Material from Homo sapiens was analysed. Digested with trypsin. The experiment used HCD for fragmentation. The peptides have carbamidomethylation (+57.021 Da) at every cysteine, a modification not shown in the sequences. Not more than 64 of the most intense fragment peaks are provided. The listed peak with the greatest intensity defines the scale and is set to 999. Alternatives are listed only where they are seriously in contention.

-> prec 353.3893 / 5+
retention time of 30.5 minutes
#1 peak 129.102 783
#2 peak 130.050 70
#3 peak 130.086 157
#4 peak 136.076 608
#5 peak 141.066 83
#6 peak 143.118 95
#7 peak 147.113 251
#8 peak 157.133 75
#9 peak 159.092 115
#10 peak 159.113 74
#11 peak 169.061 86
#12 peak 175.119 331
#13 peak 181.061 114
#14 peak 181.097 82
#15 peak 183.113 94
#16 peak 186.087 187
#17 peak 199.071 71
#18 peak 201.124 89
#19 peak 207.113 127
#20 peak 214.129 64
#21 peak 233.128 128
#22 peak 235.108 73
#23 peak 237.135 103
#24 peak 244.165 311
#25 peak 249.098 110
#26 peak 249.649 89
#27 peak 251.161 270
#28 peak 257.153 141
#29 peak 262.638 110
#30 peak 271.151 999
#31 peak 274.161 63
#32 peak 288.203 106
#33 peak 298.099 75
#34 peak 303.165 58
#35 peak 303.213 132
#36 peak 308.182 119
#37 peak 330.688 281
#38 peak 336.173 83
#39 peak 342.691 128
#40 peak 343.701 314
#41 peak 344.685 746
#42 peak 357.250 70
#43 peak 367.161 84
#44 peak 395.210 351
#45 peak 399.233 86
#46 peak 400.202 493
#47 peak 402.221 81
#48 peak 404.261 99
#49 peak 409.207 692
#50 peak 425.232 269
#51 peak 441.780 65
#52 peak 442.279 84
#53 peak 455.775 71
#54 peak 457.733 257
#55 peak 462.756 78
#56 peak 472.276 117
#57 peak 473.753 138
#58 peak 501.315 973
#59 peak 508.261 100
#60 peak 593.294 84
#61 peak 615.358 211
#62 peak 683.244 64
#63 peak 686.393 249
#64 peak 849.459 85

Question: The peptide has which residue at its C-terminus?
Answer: The residue is arginine (R).

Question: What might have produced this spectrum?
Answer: RGGNRFEPYANPTKR
Chance of being right: 99%

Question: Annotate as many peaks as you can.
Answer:
- 136.076: imm(Y)
- 175.119: y1
- 186.087: AN internal
- 207.113: YA-CO internal
- 214.129: b2
- 235.108: YA internal
- 251.161: y4²⁺
- 262.638: b5-NH3²⁺
- 271.151: b3
- 303.213: y2
- 308.182: y5²⁺
- 336.173: b6-NH3²⁺
- 343.701: y6²⁺
- 344.685: b6²⁺
- 400.202: b7-H2O²⁺
- 404.261: y3
- 409.207: b7²⁺
- 425.232: y7²⁺
- 457.733: b8²⁺
- 501.315: y4
- 615.358: y5
- 686.393: y6
- 849.459: y7

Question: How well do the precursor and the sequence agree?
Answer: The error is +4.4 ppm, given a calculated m/z of 353.3877.

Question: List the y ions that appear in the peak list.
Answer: y1, y2, y3, y4, y5, y6 and y7.